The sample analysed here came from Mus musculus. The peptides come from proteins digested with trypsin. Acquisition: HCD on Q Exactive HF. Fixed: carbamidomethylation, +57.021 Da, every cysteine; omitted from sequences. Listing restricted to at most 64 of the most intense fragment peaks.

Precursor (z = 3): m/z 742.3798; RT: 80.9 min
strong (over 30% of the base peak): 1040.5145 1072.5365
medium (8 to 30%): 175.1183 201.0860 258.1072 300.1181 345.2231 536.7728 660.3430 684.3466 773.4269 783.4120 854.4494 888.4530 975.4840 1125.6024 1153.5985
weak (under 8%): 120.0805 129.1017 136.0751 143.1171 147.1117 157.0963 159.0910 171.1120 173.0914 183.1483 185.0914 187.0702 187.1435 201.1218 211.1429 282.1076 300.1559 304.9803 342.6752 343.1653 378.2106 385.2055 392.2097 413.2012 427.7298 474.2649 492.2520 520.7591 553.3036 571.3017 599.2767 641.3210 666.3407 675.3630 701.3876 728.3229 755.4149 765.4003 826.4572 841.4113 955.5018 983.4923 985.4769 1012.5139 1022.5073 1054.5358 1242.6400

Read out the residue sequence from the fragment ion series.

The precursor is at m/z 742.3798, its charge is 3+, and its neutral mass is 2224.118 Da.

In the y series, reading runs from the C-terminus and begins at water plus a proton (19.018):
y1 175.1183: +156.1005 = R
y3 345.2231: +170.1048 = a gap (could be A + V, or G + L/I, in either order)
y4 474.2649: +129.0418 = E
y5 660.3430: +186.0781 = W
y6 773.4269: +113.0839 = L/I
y7 888.4530: +115.0261 = D
y8 975.4840: +87.0310 = S
y9 1072.5365: +97.0525 = P
y11 1242.6400: +170.1035 = a gap (could be A + V, or G + L/I, in either order)
Step from the final y ion to the whole peptide (MH+): 982.48 = a gap (residues unknown)

b-ion ladder, read starting at the N-terminus, from a single proton (1.007):
b? 187.0702: +186.0629 = a gap (could be W, or A + D, or E + G, in either order)
b? 553.3036: +366.2334 = a gap (residues unknown)
b? 684.3466: +131.0430 = M
b? 783.4120: +99.0654 = V
b? 854.4494: +71.0374 = A
b? 983.4923: +129.0429 = E
b? 1040.5145: +57.0222 = G
b? 1153.5985: +113.0840 = L/I

That gives [186.0629 Da][366.2334 Da]MVAEGLPSDLWE[170.1048 Da]R; these steps do not settle the rest. L is written for L/I.

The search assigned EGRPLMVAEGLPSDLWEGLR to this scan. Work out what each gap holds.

186.0629 = EG (calculated 186.064)
366.2334 = RPL (calculated 366.238)
170.1048 = GL (calculated 170.106)
Whole peptide: calculated 2224.131 Da, measured 2224.118.

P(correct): 99%
Fragment ions: 143.1171 = VA-CO internal; 157.0963 = PS-CO internal; 159.0910 = immonium W; 171.1120 = VA internal; 173.0914 = AE-CO internal; 175.1183 = y1; 183.1483 = PL-CO internal; 185.0914 = PS internal; 187.0702 = b2; 201.0860 = AE internal; 211.1429 = PL internal; 258.1072 = AEG internal; 282.1076 = PSD-H2O internal; 300.1181 = PSD internal; 300.1559 = VAE internal; 342.6752 = b6²⁺; 345.2231 = y3; 378.2106 = y6-H2O²⁺; 392.2097 = b7²⁺; 413.2012 = LPSD internal; 427.7298 = b8²⁺; 474.2649 = y4; 492.2520 = b9²⁺; 520.7591 = b10²⁺; 536.7728 = y9²⁺; 553.3036 = b5; 599.2767 = PSDLW internal; 660.3430 = y5; 666.3407 = b6-H2O; 684.3466 = b6; 728.3229 = PSDLWE internal; 755.4149 = y6-H2O; 765.4003 = b7-H2O; 773.4269 = y6; 783.4120 = b7; 826.4572 = a8; 854.4494 = b8; 888.4530 = y7; 955.5018 = a9; 975.4840 = y8; 983.4923 = b9; 1012.5139 = a10; 1022.5073 = b10-H2O; 1040.5145 = b10; 1054.5358 = y9-H2O; 1072.5365 = y9; 1125.6024 = a11; 1153.5985 = b11; 1242.6400 = y11